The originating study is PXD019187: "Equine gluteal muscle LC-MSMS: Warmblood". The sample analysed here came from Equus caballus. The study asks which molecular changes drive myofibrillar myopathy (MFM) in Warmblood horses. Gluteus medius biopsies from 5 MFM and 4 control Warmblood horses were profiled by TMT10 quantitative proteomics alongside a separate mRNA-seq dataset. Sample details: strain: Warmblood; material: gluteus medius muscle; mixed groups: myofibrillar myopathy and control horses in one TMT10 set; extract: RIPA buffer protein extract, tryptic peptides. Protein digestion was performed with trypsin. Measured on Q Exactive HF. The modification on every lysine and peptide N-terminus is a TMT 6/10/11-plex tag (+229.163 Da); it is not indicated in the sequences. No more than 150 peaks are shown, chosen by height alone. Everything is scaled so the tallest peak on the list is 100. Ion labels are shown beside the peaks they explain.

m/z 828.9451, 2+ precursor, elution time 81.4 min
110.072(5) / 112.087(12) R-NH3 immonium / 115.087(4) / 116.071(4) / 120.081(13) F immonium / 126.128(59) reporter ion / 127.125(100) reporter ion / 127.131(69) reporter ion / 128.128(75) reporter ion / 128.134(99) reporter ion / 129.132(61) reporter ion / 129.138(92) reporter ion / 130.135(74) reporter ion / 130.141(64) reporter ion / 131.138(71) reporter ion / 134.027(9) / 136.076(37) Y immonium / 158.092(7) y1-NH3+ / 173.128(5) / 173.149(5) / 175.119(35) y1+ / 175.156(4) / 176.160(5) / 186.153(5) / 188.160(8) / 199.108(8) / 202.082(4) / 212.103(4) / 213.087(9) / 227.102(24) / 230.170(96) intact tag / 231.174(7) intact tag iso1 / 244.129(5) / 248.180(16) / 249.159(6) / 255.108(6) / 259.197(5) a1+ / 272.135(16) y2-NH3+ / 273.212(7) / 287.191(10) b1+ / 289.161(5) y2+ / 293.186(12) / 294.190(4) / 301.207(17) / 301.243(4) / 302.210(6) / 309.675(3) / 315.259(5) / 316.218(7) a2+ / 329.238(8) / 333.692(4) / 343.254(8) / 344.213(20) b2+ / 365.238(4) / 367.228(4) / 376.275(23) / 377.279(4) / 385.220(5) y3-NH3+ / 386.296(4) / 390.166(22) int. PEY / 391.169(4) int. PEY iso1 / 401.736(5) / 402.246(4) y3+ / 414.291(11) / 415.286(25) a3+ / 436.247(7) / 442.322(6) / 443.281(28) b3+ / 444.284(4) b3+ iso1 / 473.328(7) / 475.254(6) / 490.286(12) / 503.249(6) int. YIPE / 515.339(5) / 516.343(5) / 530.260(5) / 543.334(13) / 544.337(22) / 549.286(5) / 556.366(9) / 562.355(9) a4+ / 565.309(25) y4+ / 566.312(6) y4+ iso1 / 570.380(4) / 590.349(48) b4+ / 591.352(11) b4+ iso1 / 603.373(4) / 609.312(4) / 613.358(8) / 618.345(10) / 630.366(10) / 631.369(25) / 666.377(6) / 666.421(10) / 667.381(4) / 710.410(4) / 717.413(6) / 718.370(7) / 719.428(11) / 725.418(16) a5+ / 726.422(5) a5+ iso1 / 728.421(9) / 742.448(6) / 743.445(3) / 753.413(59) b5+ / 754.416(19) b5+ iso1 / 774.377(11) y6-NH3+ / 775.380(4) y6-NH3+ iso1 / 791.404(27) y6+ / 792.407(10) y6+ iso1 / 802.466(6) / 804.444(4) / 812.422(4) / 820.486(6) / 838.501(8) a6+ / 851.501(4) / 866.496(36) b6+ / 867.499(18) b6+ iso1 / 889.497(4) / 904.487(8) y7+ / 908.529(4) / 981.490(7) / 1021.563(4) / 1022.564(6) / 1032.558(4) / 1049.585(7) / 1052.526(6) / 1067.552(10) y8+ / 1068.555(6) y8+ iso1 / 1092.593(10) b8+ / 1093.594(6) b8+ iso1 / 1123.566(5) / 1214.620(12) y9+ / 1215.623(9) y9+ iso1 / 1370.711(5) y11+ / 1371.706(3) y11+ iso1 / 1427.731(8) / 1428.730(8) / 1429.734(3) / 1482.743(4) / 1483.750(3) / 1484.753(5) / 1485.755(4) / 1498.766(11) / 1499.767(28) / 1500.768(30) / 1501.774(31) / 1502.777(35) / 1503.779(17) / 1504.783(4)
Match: GGVFYIPEYLNR
Chance of being right: 0.99
Monoisotopic mass: 1655.8874 Da; Mass error: -7.1 ppm; Share of listed intensity explained: 66%; Bonds covered: 10 of 11; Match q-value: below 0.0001; Residues the ladder does not order: P7-E8